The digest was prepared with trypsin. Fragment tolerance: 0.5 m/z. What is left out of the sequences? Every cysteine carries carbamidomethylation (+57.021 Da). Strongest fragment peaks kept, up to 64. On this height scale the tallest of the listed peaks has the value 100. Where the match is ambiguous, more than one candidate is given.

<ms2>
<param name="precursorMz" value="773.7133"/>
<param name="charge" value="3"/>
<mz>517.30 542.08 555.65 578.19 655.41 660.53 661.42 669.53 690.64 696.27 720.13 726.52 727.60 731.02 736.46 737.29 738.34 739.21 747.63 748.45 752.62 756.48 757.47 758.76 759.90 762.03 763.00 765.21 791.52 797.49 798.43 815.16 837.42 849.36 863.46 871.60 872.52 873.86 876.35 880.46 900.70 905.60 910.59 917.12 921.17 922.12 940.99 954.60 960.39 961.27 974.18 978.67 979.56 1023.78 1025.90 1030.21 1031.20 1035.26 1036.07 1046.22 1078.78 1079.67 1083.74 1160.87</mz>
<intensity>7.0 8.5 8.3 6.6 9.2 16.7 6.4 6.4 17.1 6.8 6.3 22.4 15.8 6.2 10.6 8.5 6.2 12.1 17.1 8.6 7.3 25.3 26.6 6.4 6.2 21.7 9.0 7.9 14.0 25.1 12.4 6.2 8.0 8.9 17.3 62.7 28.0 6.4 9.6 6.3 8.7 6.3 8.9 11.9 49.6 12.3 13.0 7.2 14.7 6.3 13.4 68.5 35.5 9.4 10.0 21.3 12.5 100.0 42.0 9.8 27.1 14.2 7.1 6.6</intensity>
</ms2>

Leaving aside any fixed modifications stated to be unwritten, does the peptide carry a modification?
No, nothing to report.

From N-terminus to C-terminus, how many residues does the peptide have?
Residue count: 20.

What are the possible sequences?
YSLDVCEDEVKALAALMTYK 99%

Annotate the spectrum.
542.08 (y4), 655.41 (y5), 726.52 (y6), 910.59 (y8), 555.65 (y10(2+)), 669.53 (y12(2+)), 791.52 (y14(2+)), 871.60 (y15(2+)), 921.17 (y16(2+)), 978.67 (y17(2+)), 1035.26 (y18(2+)), 690.64 (y18(3+)), 1078.78 (y19(2+)), 578.19 (b5), 762.03 (b13(2+)), 849.36 (b7-H2O), 880.46 (b16-H2O(2+)), 797.49 (y7 or b14(2+))